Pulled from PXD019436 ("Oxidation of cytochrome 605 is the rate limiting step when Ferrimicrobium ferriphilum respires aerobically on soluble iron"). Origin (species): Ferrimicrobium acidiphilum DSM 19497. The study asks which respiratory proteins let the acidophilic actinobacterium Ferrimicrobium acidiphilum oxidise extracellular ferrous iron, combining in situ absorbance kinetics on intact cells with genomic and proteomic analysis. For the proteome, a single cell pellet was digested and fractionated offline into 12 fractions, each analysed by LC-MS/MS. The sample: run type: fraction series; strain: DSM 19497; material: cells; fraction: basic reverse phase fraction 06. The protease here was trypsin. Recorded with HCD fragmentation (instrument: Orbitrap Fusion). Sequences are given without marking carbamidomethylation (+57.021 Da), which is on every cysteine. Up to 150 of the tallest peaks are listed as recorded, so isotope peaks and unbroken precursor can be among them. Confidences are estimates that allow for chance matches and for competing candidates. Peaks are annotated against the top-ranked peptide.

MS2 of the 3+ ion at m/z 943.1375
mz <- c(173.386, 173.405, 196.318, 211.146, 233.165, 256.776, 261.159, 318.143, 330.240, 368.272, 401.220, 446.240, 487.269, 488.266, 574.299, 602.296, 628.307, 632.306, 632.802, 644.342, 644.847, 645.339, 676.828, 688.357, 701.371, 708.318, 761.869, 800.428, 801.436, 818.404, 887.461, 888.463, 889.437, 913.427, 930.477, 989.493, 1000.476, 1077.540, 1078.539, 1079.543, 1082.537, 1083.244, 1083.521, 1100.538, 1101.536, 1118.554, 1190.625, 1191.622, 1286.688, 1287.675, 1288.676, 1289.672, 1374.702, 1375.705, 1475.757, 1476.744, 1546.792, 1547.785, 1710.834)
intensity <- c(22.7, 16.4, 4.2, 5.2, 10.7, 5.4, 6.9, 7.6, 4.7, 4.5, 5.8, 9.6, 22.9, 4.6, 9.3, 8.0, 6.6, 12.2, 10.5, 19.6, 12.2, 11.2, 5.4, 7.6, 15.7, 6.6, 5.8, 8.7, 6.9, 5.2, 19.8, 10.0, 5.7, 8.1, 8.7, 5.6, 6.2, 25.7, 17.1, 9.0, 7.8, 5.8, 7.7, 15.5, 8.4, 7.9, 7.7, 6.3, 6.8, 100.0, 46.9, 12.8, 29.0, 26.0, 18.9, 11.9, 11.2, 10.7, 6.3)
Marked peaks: 1287.675 -> y11, 1288.676 -> y11+i, 1374.702 -> y12, 1375.705 -> y12+i, 1077.540 -> y9, 487.269 -> y4, 887.461 -> y8, 644.342 -> y11^2, 1475.757 -> y13, 1078.539 -> y9+i, 701.371 -> y6, 1100.538 -> b11-18, 1289.672 -> y11+2i, 644.847 -> y11^2+i, 1546.792 -> y14, 1547.785 -> y14+i, 233.165 -> a2, 888.463 -> y8+i, 446.240 -> b4, 574.299 -> b5, 1079.543 -> y9+2i, 930.477 -> b9, 800.428 -> y7, 1101.536 -> b11-18+i, 602.296 -> y5, 1118.554 -> b11, 1083.521 -> y20-17^2, 1190.625 -> y10, 801.436 -> y7+i, 261.159 -> b2, 628.307 -> b6-17, 1191.622 -> y10+i, 1000.476 -> b10-17, 401.220 -> int(PIW(+3.99)), 211.146 -> int(PI), 818.404 -> y23^3
Best hit: FLNAQAGDLSTYATSPIW(+3.99)SVVDGPWK [90%]
Modifications: oxidation to kynurenine on W18 | Formula: C130H191N31O40 | Calculated monoisotopic mass: 2826.3865 Da | Share of listed intensity explained: 75% | Bond coverage: 17 of 25 | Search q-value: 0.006 | Source protein: Periplasmic oligopeptide-binding protein (oppA, A0A0D8FXN5) | Location: 243-268 | Species: Ferrimicrobium acidiphilum | Precursor neutral mass: 2826.391 Da | Order taken from the database: F1-L2, A6-L9, S10-T11, G23-K26